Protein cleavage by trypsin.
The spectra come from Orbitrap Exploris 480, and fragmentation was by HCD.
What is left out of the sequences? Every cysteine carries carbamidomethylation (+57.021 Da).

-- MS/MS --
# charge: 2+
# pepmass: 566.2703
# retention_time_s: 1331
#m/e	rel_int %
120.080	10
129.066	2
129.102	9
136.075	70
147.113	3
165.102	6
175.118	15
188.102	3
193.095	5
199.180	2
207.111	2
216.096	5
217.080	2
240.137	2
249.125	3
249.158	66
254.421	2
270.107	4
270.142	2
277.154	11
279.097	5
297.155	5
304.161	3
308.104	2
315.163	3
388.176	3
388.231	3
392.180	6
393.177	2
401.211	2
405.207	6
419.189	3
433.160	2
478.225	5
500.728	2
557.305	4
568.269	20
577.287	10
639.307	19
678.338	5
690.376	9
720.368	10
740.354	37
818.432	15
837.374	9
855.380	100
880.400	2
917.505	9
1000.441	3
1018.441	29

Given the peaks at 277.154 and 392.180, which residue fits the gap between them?
Difference 115.026, in line with aspartate (D) (residue mass 115.027).

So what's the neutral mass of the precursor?
1130.526 Da, which is the difference m/z − 1.00728 multiplied by 2.

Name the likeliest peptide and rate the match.
LYDTAYTER - confident

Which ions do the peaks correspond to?
y1 175.118 | y2 304.161 | y3 405.207 | y4 568.269 | y5 639.307 | y6 740.354 | y7 855.380 | y8 1018.441 | b2 277.154 | b3 392.180 | y7-H2O 837.374 | y7-H2O++ 419.189 | y8-H2O 1000.441 | a2 249.158 | int. DT 217.080 | int. YD 279.097 | immonium Y 136.075

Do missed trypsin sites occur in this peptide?
Zero missed sites.

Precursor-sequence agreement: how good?
Error +1.5 ppm vs. calculated m/z 566.2695.